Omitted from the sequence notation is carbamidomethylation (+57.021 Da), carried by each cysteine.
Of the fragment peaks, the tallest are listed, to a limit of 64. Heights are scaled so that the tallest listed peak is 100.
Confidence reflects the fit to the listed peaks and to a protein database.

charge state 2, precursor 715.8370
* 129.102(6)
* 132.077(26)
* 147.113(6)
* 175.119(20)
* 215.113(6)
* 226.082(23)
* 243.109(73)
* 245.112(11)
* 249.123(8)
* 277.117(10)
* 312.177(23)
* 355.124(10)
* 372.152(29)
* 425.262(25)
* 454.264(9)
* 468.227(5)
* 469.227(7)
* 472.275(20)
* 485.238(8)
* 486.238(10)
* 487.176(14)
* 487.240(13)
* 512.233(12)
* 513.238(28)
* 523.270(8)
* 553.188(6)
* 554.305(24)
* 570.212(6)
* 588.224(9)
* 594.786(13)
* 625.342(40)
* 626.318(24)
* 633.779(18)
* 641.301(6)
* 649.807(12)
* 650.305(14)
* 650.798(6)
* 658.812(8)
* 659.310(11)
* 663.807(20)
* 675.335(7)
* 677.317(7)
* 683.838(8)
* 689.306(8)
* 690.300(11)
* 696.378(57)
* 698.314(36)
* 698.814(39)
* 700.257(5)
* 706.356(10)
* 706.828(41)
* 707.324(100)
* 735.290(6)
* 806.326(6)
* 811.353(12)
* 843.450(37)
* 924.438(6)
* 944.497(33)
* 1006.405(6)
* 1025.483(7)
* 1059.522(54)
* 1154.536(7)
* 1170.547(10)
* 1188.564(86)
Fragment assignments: 175.119 y1 | 312.177 y2 | 425.262 y3 | 554.305 y4 | 625.342 y5 | 696.378 y6 | 843.450 y7 | 944.497 y8 | 1059.522 y9 | 1188.564 y10 | 594.786 y10^2 | 658.812 y11^2 | 243.109 b2 | 372.152 b3 | 487.176 b4 | 588.224 b5 | 735.290 b6 | 806.326 b7 | 1006.405 b9 | 1170.547 y10-18 | 649.807 y11-18^2 | 650.305 y11-17^2 | 226.082 b2-17 | 355.124 b3-17 | 570.212 b5-18 | 215.113 a2 | 706.828 parent-18^2 | 707.324 parent-17^2 | 249.123 internal TF | 659.310 y11^2+i
Interpretation: NQEDTFAAELHR
Probability correct: 99%
Chemical formula: C60H91N19O22; Calculated mass: 1429.6586 Da; Backbone bonds with an ion: 11 of 11; Neutral mass: 1429.659 Da; Order taken from the database: none

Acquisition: Dissociation method: HCD. Material: synthetic peptides.